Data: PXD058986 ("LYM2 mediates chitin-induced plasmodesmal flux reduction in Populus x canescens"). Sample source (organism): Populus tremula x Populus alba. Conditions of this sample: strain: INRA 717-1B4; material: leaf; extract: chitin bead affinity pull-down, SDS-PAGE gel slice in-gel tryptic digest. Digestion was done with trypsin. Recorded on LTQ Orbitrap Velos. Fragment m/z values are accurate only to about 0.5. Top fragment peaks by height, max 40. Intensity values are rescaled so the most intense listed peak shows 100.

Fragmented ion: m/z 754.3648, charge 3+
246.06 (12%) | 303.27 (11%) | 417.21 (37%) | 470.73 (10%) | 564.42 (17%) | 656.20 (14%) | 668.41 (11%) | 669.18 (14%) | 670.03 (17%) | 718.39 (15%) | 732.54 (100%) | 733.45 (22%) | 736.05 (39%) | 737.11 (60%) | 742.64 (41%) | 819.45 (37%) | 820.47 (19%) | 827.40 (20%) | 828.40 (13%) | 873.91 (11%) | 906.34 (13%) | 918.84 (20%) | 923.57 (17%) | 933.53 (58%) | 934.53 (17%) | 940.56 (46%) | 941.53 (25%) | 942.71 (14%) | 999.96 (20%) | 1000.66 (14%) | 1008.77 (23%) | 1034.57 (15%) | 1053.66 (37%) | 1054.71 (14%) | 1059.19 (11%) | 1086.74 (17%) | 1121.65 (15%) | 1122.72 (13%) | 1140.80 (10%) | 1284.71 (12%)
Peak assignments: 303.27 (y3), 417.21 (y4), 564.42 (y5), 732.54 (y7), 819.45 (y8), 933.53 (y9), 1034.57 (y10), 1121.65 (y11), 1008.77 (y19++), 246.06 (b2), 827.40 (b7), 940.56 (b8), 1053.66 (b9), 733.45 (y7 iso1), 820.47 (y8 iso1), 828.40 (b7 iso1), 934.53 (y9 iso1), 941.53 (b8 iso1), 1054.71 (b9 iso1), 1122.72 (y11 iso1)
Likeliest peptide: [Carbamidomethyl]-TSYGFDVLLSSTNSPAFNAGR, weak, 50% or TSYGFD[Carbamidomethyl]VLLSSTNSPAFNAGR, very weak, 10%
Positional isomers that this scan does not fully resolve.
Observed mass: 2260.073 Da